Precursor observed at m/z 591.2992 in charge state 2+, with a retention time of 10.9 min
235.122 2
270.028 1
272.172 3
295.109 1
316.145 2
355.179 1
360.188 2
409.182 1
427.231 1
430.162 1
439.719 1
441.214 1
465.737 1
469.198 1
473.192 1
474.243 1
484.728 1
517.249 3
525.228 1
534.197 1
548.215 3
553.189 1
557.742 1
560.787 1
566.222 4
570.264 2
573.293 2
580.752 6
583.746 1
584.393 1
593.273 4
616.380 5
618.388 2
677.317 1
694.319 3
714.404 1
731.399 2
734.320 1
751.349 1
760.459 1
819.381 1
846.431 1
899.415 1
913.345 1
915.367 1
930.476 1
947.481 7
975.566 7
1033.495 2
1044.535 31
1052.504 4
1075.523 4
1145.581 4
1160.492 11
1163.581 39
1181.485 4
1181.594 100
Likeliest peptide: HPTDDKPPFK
Conf.: almost certain
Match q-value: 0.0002 | Protein: Uncharacterized protein (CCNA_03789, A0A0H3CG11) | Species: Caulobacter vibrioides | Observed mass: 1180.584 Da
Matched peaks: 616.380 y5+; 731.399 y6+ +D; 846.431 y7+ +D; 947.481 y8+ +T; 474.243 y8++; 1044.535 y9+ +P; 235.122 b2+ +HP; 566.222 b5+ +TDD; 694.319 b6+ +K; 465.737 y8-NH3++; 548.215 b5-H2O+; 1181.594 precursor+

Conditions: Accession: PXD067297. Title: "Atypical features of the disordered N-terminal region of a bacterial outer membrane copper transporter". Sampled organism(s): Caulobacter vibrioides NA1000. Sample details: strain: NA1000; medium: PYE. Proteolysis was carried out with trypsin. MS used: timsTOF Pro.